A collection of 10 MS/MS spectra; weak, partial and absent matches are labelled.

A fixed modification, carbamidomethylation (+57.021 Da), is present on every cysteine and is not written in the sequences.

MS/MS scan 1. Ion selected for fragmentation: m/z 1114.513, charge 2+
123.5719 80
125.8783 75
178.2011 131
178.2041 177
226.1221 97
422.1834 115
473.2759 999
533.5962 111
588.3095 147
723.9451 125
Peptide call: TCYNENIEGEVLAFDPQTK [0.60]
Peak labels:
y4 473.2759
y5 588.3095

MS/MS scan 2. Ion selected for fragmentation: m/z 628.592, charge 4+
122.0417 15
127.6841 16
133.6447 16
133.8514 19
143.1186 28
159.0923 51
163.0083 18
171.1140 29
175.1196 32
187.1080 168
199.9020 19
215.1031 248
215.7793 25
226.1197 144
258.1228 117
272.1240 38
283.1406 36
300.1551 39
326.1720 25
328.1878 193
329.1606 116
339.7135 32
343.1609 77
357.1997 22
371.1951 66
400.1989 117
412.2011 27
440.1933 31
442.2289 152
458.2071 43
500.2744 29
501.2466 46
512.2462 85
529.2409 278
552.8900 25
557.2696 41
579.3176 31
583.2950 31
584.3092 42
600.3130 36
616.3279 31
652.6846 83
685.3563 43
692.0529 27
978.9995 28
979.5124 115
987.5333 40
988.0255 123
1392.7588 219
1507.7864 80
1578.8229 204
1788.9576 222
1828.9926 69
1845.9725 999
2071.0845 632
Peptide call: DVILPQGPLADFSHTIEPHLRR [0.99]
Backbone bonds with an ion: 11 of 21; Taxon: Trichoplusia ni
Peak labels:
y1 175.1196
y5 2+ 339.7135
y11 1392.7588
y12 1507.7864
y13 1578.8229
y15 1788.9576
y16 1845.9725
y17 2+ 987.5333
y18 2071.0845
b2 215.1031
b3 328.1878
y17-NH3 2+ 978.9995
a2 187.1080
internal-PQ 226.1197
internal-PQG 283.1406
internal-LAD 300.1551

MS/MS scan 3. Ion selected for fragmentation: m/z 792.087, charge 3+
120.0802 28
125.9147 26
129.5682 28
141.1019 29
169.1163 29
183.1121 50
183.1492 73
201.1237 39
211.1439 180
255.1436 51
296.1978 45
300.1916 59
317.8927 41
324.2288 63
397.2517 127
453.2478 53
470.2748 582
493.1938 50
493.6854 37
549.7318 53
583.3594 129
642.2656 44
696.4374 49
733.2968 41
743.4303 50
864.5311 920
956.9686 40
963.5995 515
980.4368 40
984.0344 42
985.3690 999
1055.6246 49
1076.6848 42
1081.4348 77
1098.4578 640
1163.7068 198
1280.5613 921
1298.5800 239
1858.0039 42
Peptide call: YPSYMNNDLISLVAPLIPTPR [0.98]
Backbone bonds with an ion: 11 of 20
Peak labels:
y4 470.2748
y5 583.3594
y6 696.4374
y7 2+ 397.2517
y8 864.5311
y9 963.5995
y10 1076.6848
y11 1163.7068
b5 642.2656
b8 985.3690
b9 1098.4578
b11 1298.5800
y2-NH3 255.1436
y4-NH3 453.2478
b9-NH3 1081.4348
b11-H2O 1280.5613
internal-IS-H2O 183.1121
internal-PL-CO 183.1492
internal-IS 201.1237
internal-PL 211.1439
internal-SLV 300.1916
internal-PLI 324.2288

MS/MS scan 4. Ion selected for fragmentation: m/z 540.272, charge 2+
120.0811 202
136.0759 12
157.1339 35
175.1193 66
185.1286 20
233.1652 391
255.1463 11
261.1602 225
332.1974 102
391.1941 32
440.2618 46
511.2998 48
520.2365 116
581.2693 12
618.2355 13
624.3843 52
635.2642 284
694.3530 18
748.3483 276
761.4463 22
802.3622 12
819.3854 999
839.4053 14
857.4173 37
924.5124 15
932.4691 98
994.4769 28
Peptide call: FLAIDETDR [0.99]
Backbone bonds with an ion: 7 of 8
Peak labels:
y1 175.1193
y3 391.1941
y4 520.2365
y5 635.2642
y6 748.3483
y7 819.3854
y8 932.4691
b2 261.1602
b3 332.1974
y5-NH3 618.2355
y7-NH3 802.3622
a2 233.1652
internal-LA-CO 157.1339
internal-LA 185.1286
imm F 120.0811

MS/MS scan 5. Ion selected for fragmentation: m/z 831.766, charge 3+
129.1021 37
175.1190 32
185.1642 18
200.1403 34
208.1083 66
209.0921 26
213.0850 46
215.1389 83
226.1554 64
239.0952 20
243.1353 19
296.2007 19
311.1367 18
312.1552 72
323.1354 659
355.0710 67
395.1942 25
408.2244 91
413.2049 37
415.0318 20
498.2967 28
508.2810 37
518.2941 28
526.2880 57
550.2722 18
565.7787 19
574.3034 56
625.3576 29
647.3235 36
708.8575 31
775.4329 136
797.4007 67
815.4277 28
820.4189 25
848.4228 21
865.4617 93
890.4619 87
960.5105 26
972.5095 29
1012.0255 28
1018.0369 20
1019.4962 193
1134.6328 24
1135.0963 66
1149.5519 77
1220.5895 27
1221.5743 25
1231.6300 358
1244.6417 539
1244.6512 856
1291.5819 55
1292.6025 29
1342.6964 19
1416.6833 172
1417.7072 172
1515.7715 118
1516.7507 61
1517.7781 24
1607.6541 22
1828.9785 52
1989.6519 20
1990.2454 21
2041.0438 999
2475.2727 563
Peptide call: QPNLPDVTLVGDPKEDKEEITR [0.99]
Backbone bonds with an ion: 15 of 21; Taxon: Trichoplusia ni
Peak labels:
y1 175.1190
y4 518.2941
y5 647.3235
y6 775.4329
y7 890.4619
y8 1019.4962
y9 2+ 574.3034
y10 1244.6512
y12 1416.6833
y12 2+ 708.8575
y13 1515.7715
y15 2+ 865.4617
y16 1828.9785
y17 2+ 972.5095
y18 2041.0438
b11 1134.6328
y9-NH3 2+ 565.7787
y18-H2O 2+ 1012.0255
b2-H2O 208.1083
b2-NH3 209.0921
b3-NH3 323.1354
b8-NH3 848.4228
b9-H2O 960.5105
b12-H2O 1231.6300
internal-TL 215.1389
internal-PK 226.1554
internal-EI 243.1353
internal-PDV 312.1552
internal-PDVT 413.2049
internal-PDVTL 526.2880
internal-PDVTLV 625.3576

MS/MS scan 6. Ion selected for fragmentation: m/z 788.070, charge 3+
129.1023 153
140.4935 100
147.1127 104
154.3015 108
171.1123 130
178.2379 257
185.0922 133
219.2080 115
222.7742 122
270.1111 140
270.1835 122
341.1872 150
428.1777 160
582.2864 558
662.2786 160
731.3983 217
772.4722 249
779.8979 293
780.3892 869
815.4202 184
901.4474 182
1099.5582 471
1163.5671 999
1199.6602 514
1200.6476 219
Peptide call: KLVINFGPSQDPDGVTM[Oxidation]VDSVK [0.60]
Peak labels:
y1 147.1127
y11 1163.5671
y11 2+ 582.2864
b7 772.4722
b11 1199.6602
y1-H2O 129.1023
y7-CH4SO 731.3983
b21-H2O 2+ 1099.5582
internal-PS 185.0922
internal-PDG 270.1111
internal-PSQD 428.1777

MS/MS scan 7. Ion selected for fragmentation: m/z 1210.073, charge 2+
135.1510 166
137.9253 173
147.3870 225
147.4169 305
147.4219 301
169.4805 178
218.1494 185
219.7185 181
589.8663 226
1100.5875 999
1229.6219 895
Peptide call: QLAEETEM[Oxidation]EIEPETIEVVDAK [0.60]
Peak labels:
y2 218.1494
y10 1100.5875
y11 1229.6219

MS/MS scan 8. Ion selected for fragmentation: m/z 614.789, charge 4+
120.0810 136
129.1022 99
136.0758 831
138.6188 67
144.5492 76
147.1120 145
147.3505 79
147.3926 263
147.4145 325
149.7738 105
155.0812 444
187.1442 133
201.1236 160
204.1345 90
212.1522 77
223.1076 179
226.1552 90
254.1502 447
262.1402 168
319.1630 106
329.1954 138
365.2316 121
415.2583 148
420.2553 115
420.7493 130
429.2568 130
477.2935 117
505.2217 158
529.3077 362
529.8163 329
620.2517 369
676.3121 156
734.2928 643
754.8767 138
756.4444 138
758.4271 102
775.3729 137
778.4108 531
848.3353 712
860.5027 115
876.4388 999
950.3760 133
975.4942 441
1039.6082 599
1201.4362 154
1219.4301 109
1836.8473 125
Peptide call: RKPGAFVTISYGDDTNNDNEDK [0.90]
Backbone bonds with an ion: 10 of 21; Taxon: Trichoplusia ni
Peak labels:
y1 147.1120
y2 262.1402
y4 505.2217
y5 620.2517
y6 734.2928
y7 848.3353
b6 2+ 329.1954
b7 756.4444
b8 2+ 429.2568
b10 2+ 529.3077
y1-H2O 129.1022
y11-NH3 1219.4301
b3-NH3 365.2316
b8-H2O 2+ 420.2553
b10-H2O 1039.6082
internal-PG 155.0812
internal-VT 201.1236
internal-KP 226.1552
imm F 120.0810
imm Y 136.0758

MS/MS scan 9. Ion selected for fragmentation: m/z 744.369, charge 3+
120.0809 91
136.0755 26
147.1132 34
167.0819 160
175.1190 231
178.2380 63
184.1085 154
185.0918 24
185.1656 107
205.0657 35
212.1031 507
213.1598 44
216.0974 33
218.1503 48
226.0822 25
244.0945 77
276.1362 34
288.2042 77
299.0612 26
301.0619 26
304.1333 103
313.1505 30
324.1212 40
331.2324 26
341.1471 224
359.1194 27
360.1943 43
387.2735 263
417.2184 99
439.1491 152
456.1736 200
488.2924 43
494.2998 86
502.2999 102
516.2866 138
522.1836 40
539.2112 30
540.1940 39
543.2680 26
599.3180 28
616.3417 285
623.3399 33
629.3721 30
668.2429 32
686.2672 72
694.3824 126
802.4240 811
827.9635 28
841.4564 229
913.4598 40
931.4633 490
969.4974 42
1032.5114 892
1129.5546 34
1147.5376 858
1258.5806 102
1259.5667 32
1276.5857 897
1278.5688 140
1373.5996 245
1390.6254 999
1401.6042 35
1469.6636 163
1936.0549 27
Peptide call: LVM[Oxidation]GVIGDSGDTTQFAEYIAK [0.99]
Backbone bonds with an ion: 13 of 20; Taxon: Trichoplusia ni
Peak labels:
y1 147.1132
y2 218.1503
y3 331.2324
y4 494.2998
y5 623.3399
y6 694.3824
y7 841.4564
y8 969.4974
b2 213.1598
b3 360.1943
b4 417.2184
b5 516.2866
b6 629.3721
a2 185.1656
a5 488.2924
internal-VM[Oxidation]G 304.1333
imm F 120.0809
imm Y 136.0755

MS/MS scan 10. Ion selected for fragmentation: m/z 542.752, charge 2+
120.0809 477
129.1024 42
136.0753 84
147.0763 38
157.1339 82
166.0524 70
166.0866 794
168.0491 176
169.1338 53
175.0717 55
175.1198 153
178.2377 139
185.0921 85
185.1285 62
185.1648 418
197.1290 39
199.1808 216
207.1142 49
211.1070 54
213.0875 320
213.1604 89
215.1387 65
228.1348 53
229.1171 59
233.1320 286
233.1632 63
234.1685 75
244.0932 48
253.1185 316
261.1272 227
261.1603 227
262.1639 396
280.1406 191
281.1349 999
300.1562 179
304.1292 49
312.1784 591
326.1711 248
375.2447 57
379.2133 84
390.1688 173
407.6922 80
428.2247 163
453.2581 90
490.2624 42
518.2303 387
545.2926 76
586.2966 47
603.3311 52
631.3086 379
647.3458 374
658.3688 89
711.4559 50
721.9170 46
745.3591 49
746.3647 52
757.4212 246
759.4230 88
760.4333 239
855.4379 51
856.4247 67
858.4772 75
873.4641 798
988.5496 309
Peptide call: M[Oxidation]IEQLNSSF [0.99]
Backbone bonds with an ion: 7 of 8; Taxon: Trichoplusia ni
Peak labels:
y1 166.0866
y2 253.1185
b2 261.1272
b3 390.1688
b4 518.2303
b5 631.3086
b6 745.3591
b2-CH4SO 197.1290
b3-CH4SO 326.1711
a2 233.1320
imm F 120.0809

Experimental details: Species in the dataset: Spodoptera frugiperda and Trichoplusia ni. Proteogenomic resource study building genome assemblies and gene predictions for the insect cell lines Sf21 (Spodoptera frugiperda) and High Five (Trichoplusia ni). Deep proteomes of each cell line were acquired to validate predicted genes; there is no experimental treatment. For digestion, trypsin was used. Peaks come from MaxQuant's processed lists, in which most multiply charged fragments are given as 1+.